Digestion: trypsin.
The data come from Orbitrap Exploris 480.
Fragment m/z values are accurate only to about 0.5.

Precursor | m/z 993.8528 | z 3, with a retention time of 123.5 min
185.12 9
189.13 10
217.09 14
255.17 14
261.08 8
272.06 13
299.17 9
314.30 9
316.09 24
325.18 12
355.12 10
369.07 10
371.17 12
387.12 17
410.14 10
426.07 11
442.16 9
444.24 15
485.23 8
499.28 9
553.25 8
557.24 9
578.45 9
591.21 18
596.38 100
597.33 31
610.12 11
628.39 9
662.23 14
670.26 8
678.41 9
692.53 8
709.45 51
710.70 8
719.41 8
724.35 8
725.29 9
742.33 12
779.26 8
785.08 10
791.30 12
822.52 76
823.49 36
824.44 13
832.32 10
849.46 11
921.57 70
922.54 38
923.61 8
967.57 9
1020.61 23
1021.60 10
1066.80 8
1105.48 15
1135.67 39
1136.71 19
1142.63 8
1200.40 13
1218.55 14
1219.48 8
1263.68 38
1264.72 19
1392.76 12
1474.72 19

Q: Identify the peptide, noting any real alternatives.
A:
* SEVAGFAGEEQLGQALEGADVVIIPAGVPR (99%)

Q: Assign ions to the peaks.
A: a2 at 189.13; b2 at 217.09; y2-NH3 at 255.17; y2 at 272.06; b3 at 316.09; b4-H2O at 369.07; y3 at 371.17; b4 at 387.12; y4-H2O at 410.14; b5 at 444.24; y5 at 499.28; b6 at 591.21; y6 at 596.38; y6 M+1 at 597.33; b7 at 662.23; y7-NH3 at 692.53; y7 at 709.45; b8 at 719.41; y8 at 822.52; y8 M+1 at 823.49; y9 at 921.57; y9 M+1 at 922.54; y10 at 1020.61; y10 M+1 at 1021.60; y21++ at 1066.80; b11 at 1105.48; y11 at 1135.67; y11 M+1 at 1136.71; b12 at 1218.55; b12 M+1 at 1219.48; y13 at 1263.68; y13 M+1 at 1264.72; y14 at 1392.76; b15 at 1474.72